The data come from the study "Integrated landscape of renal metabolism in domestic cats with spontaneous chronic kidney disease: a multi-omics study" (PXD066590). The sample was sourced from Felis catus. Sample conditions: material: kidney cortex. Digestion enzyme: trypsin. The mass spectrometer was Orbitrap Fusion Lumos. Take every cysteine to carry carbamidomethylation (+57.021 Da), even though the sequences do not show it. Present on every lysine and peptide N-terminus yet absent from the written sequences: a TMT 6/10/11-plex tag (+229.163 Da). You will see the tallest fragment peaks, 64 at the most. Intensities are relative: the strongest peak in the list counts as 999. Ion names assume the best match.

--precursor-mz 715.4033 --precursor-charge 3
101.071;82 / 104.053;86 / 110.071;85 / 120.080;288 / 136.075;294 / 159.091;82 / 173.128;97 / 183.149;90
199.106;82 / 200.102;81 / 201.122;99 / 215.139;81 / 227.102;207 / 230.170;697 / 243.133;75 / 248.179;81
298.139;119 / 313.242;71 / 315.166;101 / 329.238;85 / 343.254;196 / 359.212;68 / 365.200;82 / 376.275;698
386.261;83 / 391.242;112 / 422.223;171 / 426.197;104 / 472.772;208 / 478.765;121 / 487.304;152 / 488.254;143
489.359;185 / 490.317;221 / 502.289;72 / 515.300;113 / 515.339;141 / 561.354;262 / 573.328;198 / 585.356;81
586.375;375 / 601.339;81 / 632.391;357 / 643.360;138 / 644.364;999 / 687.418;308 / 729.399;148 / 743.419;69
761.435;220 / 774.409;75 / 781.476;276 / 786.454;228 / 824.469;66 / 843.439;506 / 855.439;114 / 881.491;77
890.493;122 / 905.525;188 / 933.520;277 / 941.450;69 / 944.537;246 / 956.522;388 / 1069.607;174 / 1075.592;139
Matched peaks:
376.275	y1
490.317	y2
561.354	y3
632.391	y4
761.435	y5
1075.592	y8
359.212	b1
488.254	b2
601.339	b3
729.399	b4
843.439	b5
956.522	b6
1069.607	b7
743.419	y5-18
315.166	int(INS)
101.071	Q immonium
230.170	tag ion
Interpretation: EELQNLINSLEAANK
P(correct): 0.99
Monoisotopic mass: 2143.1890 Da | Mass error: -0.5 ppm | From protein: COMM domain containing 8 (COMMD8, A0ABI7Y6N5) | Order not shown by the fragments: N8-L10